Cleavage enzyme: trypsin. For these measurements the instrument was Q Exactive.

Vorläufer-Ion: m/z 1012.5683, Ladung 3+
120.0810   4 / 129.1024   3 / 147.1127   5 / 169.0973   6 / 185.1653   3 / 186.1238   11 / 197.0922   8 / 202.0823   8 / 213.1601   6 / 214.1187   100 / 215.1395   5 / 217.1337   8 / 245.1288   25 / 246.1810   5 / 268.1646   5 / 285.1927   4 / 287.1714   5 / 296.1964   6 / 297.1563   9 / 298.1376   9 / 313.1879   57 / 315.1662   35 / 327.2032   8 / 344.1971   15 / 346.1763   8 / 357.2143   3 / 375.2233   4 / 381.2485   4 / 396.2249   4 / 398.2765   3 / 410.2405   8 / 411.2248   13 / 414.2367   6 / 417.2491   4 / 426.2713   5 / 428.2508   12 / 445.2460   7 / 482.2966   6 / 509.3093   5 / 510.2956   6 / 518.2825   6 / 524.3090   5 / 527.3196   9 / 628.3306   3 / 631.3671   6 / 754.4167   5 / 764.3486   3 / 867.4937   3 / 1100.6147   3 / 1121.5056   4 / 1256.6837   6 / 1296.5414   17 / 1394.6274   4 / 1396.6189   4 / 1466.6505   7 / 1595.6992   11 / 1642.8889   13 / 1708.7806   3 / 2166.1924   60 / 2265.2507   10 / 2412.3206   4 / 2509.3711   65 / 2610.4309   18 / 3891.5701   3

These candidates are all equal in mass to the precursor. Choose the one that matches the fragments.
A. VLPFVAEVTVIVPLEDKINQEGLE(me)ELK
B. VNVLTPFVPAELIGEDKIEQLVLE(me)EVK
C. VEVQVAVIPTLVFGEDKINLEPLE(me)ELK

(B)
b and y ion matches: 2 for A, 16 for B and 1 for C.

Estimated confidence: 90%
Identified fragments:
* 147.1127 = y1
* 246.1810 = y2
* 375.2233 = y3
* 518.2825 = y4
* 631.3671 = y5
* 1100.6147 = y9
* 1642.8889 = y14
* 2166.1924 = y19
* 2265.2507 = y20
* 2412.3206 = y21
* 2509.3711 = y22
* 2610.4309 = y23
* 214.1187 = b2
* 313.1879 = b3
* 426.2713 = b4
* 527.3196 = b5
* 129.1024 = y1-H2O
* 357.2143 = y3-H2O
* 197.0922 = b2-NH3
* 509.3093 = b5-H2O
* 510.2956 = b5-NH3
* 754.4167 = b7-NH3
* 186.1238 = a2
* 285.1927 = a3
* 398.2765 = a4
* 169.0973 = internal PA
* 185.1653 = internal VL-CO
* 213.1601 = internal VL
* 215.1395 = internal LT
* 217.1337 = internal PF-CO
* 245.1288 = internal PF
* 268.1646 = internal VPA
* 298.1376 = internal PAE
* 327.2032 = internal NVL
* 344.1971 = internal PFV
* 346.1763 = internal TPF
* 411.2248 = internal PAEL
* 428.2508 = internal NVLT
* 445.2460 = internal TPFV
* 524.3090 = internal PAELI
* 120.0810 = F immonium